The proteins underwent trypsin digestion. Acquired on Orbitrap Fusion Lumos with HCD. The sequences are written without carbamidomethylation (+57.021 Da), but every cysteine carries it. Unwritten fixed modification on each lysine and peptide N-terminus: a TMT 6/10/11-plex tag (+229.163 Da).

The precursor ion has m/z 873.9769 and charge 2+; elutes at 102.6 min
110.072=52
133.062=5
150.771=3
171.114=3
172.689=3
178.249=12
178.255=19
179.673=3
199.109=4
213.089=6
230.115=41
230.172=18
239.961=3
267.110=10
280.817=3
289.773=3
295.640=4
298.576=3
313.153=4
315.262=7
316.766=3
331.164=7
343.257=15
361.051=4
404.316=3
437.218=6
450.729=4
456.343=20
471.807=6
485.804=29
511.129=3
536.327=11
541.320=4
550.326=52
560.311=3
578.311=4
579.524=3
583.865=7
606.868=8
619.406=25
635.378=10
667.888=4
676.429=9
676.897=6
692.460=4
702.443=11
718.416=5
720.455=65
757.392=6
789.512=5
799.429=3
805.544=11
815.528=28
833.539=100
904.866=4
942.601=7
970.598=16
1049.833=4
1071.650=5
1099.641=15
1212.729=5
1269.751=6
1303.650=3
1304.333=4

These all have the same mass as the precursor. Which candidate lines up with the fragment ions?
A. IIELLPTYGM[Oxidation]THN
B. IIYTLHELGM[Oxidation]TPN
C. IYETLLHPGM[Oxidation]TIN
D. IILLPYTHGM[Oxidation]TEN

IIYTLHELGM[Oxidation]TPN (B). The matched b and y ions number 3 for A, 16 for B, 4 for C and 3 for D.

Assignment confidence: 0.99
Annotated peaks:
imm H: 110.072
y1: 133.062
internal LG: 171.114
internal TP: 199.109
y2-NH3: 213.089
y2: 230.115
intact tag: 230.172
internal HE: 267.110
y3-H2O: 313.153
a1: 315.262
y3: 331.164
b1: 343.257
internal HELG: 437.218
b2: 456.343
b6^2+: 485.804
b7-H2O^2+: 541.320
b7^2+: 550.326
b8^2+: 606.868
b3: 619.406
b9^2+: 635.378
a4: 692.460
b4-H2O: 702.443
b4: 720.455
a5: 805.544
b5-H2O: 815.528
b5: 833.539
a6: 942.601
b6: 970.598
a7: 1071.650
b7: 1099.641
b8: 1212.729
b9: 1269.751